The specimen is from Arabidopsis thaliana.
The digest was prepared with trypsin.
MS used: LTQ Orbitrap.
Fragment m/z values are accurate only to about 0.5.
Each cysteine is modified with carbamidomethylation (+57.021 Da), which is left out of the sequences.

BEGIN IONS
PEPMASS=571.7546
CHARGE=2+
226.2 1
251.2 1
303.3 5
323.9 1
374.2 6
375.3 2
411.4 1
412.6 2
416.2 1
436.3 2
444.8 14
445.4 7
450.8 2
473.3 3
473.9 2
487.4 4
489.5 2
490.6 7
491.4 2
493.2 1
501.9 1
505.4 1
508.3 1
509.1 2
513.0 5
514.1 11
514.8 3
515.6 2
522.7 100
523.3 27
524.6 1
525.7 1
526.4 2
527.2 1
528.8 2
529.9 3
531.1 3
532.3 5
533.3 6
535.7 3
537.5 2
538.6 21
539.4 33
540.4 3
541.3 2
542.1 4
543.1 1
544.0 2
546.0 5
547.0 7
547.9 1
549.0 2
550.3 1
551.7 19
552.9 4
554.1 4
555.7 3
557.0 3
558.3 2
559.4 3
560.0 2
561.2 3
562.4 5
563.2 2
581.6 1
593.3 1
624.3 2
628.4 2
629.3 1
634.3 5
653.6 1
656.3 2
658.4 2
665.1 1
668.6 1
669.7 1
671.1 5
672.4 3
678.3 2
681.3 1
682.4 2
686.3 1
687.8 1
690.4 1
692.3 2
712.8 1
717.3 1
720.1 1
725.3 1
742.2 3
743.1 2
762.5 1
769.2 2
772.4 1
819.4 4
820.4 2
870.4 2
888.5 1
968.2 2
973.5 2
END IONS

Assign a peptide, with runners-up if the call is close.
VGS(ph)GQM(ox)LAQR (very strong)

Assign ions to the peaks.
- y2, 303.3
- y3, 374.2
- y3 isotope, 375.3
- y8-H3PO4++, 444.8
- y4, 487.4
- parent-H3PO4++, 522.7
- y5, 634.3
- b6, 656.3
- b7, 769.2
- y7, 819.4
- y7 isotope, 820.4

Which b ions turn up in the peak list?
b6 and b7.

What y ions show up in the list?
y2, y3, y4, y5 and y7.

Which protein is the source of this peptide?
Protein kinase domain-containing protein (At5g57610, A0A178UE09), residues 218 to 227 (shared; other genes: 1).

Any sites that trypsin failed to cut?
It has none.